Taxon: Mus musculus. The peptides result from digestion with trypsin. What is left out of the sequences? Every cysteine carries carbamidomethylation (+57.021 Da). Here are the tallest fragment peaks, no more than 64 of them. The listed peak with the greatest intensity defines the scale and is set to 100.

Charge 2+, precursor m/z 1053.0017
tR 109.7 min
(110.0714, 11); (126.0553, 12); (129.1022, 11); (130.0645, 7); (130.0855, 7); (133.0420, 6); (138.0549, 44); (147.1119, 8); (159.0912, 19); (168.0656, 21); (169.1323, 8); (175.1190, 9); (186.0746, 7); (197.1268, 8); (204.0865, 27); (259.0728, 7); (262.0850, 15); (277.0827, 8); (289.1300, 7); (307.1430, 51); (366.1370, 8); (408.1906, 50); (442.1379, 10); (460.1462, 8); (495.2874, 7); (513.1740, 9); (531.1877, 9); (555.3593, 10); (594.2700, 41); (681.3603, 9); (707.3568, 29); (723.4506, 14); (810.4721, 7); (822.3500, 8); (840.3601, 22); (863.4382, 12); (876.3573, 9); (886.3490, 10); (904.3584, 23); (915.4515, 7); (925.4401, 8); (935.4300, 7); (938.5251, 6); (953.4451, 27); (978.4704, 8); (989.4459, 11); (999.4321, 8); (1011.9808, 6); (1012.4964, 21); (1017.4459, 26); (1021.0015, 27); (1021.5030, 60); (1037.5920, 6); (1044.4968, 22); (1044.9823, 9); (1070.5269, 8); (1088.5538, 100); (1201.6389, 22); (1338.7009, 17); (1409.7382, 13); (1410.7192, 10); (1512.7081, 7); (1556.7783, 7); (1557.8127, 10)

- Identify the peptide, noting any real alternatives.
  #1 EM[Oxidation]NSAFAHLPQGVLWTCK 0.99

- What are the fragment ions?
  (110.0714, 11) [imm(H)]; (126.0553, 12) [?]; (129.1022, 11) [y1-H2O+]; (130.0645, 7) [?]; (130.0855, 7) [y1-NH3+]; (133.0420, 6) [imm(C(cam))]; (138.0549, 44) [?]; (147.1119, 8) [y1+]; (159.0912, 19) [imm(W)]; (168.0656, 21) [?]; (169.1323, 8) [?]; (175.1190, 9) [?]; (186.0746, 7) [?]; (197.1268, 8) [?]; (204.0865, 27) [?]; (259.0728, 7) [b2-H2O+]; (262.0850, 15) [internal-M[Oxidation]N]; (277.0827, 8) [b2+]; (289.1300, 7) [y2-H2O+]; (307.1430, 51) [y2+]; (366.1370, 8) [?]; (408.1906, 50) [y3+]; (442.1379, 10) [?]; (460.1462, 8) [b4-H2O+]; (495.2874, 7) [?]; (513.1740, 9) [?]; (531.1877, 9) [b5-H2O+]; (555.3593, 10) [?]; (594.2700, 41) [y4+]; (681.3603, 9) [?]; (707.3568, 29) [y5+]; (723.4506, 14) [?]; (810.4721, 7) [?]; (822.3500, 8) [?]; (840.3601, 22) [b8-CH4SO+]; (863.4382, 12) [y7+]; (876.3573, 9) [?]; (886.3490, 10) [b8-H2O+]; (904.3584, 23) [b8+]; (915.4515, 7) [?]; (925.4401, 8) [?]; (935.4300, 7) [?]; (938.5251, 6) [?]; (953.4451, 27) [b9-CH4SO+]; (978.4704, 8) [?]; (989.4459, 11) [a9+]; (999.4321, 8) [b9-H2O+]; (1011.9808, 6) [?]; (1012.4964, 21) [?]; (1017.4459, 26) [b9+]; (1021.0015, 27) [parent-CH4SO++]; (1021.5030, 60) [parent-CH4SO++ M+1]; (1037.5920, 6) [?]; (1044.4968, 22) [parent-NH3++]; (1044.9823, 9) [?]; (1070.5269, 8) [y9-H2O+]; (1088.5538, 100) [y9+]; (1201.6389, 22) [y10+]; (1338.7009, 17) [y11+]; (1409.7382, 13) [y12+]; (1410.7192, 10) [?]; (1512.7081, 7) [?]; (1556.7783, 7) [y13+]; (1557.8127, 10) [?]